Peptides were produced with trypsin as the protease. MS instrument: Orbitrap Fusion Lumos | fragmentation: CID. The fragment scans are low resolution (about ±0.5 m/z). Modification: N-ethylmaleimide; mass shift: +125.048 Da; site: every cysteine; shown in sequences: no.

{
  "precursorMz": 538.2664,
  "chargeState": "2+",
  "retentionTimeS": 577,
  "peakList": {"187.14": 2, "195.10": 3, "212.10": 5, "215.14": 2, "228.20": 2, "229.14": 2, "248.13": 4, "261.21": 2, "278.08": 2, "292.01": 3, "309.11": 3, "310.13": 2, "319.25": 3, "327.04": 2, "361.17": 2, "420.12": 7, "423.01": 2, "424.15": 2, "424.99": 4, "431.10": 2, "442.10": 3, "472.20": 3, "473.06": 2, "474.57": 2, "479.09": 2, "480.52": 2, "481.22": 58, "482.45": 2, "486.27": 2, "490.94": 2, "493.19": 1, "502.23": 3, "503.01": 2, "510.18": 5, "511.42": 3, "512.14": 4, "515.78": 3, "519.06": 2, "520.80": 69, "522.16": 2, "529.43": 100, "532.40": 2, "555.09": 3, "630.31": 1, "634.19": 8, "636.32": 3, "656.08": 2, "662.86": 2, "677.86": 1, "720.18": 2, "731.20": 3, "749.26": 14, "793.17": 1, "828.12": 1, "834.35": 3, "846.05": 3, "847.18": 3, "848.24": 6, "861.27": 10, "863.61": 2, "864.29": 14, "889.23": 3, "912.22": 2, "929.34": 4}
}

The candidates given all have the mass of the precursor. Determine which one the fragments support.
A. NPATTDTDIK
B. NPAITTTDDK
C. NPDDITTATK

NPDDITTATK, candidate C. Matches among the b and y ions: 5 for A, 5 for B and 16 for C.

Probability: 99%
Fragment assignments: precursor-H2O 2+ at 529.43 | y5 at 520.80 | y9 2+ at 481.22 | y7 at 749.26 | y8 at 864.29 | y6 at 634.19 | y4 at 420.12 | b2 at 212.10 | y2 at 248.13 | b4-NH3 at 424.99 | b9 at 929.34 | b2-NH3 at 195.10 | y3 at 319.25 | b4 at 442.10 | b3-H2O at 309.11 | b5 at 555.09 | b6 at 656.08 | b3 at 327.04